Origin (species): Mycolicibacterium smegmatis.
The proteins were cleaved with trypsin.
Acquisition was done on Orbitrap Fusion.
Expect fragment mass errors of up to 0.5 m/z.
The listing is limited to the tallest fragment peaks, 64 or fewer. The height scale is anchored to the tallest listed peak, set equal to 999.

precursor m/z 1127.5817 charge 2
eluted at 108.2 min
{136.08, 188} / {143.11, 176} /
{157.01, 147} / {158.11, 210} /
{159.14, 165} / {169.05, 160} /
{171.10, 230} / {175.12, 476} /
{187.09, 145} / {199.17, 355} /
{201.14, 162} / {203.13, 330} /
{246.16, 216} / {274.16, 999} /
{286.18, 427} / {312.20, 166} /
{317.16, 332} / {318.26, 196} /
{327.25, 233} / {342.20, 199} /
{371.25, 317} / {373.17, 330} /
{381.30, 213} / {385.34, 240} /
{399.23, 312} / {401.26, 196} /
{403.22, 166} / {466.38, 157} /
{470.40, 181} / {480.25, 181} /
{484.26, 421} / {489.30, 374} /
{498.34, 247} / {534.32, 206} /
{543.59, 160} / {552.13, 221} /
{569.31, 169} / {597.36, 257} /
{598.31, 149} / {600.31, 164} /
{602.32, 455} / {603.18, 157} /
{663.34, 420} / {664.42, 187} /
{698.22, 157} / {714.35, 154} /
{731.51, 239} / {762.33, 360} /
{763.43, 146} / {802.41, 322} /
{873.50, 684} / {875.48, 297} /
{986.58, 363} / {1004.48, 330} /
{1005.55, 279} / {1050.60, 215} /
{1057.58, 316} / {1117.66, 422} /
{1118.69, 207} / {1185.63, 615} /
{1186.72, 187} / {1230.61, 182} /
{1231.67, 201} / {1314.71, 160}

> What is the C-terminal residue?
R = arginine.

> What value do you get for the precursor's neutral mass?
Neutral mass = 2 × (m/z − 1.00728) = 2253.149 Da.

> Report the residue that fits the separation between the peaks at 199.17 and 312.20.
The interval measures 113.03 and matches leucine or isoleucine (L/I), residue mass 113.08.

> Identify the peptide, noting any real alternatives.
VVIGDILDDEGAALAAELGDAAR
Probability correct: 99%
Competing matches: none

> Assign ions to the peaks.
y1: 175.12
y2: 246.16
y3: 317.16
y5: 489.30
y6: 602.32
y7: 731.51
y8: 802.41
y9: 873.50
y10: 986.58
y11: 1057.58
y13: 1185.63
y14: 1314.71
b2: 199.17
b3: 312.20
b5: 484.26
b6: 597.36
y1-NH3: 158.11
y7-NH3: 714.35
b5-H2O: 466.38
a2: 171.10
a6: 569.31
y6 13C: 603.18
y13 13C: 1186.72

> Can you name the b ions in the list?
b2, b3, b5 and b6.

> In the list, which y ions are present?
y1, y2, y3, y5, y6, y7, y8, y9, y10, y11, y13 and y14.

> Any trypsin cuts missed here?
Missed sites: 0.